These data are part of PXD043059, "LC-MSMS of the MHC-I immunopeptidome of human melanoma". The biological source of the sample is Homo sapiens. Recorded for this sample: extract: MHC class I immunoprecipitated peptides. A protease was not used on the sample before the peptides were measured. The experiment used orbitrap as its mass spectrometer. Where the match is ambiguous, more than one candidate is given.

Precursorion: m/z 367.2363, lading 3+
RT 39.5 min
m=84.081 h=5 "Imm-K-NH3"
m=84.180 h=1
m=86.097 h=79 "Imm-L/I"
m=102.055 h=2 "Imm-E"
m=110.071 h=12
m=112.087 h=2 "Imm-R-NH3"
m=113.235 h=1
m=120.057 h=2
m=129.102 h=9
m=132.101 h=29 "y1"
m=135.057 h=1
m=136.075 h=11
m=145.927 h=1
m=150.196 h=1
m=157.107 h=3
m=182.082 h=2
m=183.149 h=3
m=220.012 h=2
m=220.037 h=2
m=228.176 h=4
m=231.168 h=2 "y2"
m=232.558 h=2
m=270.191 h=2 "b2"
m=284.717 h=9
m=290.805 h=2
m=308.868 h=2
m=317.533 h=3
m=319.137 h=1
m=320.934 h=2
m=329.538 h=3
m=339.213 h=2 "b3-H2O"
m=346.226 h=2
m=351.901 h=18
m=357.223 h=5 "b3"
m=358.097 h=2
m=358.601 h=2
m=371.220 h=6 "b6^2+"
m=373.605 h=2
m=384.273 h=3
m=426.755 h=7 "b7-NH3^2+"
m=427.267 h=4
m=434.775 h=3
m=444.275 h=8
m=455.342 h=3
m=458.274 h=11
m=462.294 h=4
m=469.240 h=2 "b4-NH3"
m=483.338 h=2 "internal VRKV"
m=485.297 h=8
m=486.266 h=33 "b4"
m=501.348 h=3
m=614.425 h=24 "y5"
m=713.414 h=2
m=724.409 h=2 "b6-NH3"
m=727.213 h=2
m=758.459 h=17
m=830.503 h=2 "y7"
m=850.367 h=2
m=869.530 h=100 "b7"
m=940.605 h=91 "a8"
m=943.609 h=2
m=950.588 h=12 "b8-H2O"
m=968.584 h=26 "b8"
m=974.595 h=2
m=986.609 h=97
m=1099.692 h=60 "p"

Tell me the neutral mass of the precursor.
The neutral mass is 1098.687 Da, from (m/z − 1.00728) × 3.

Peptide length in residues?
9 amino acid residues.

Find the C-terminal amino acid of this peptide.
It is leucine or isoleucine (L/I).

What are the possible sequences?
RISEVRKVL, near certain, 99%

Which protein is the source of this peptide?
Synaptojanin-1 (SYNJ1, O43426), residues 115 to 123.

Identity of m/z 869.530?
m/z 869.530 = b7; the first 7 residues (RISEVRK), charge 1+.

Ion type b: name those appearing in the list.
b2, b3, b4, b6, b7 and b8.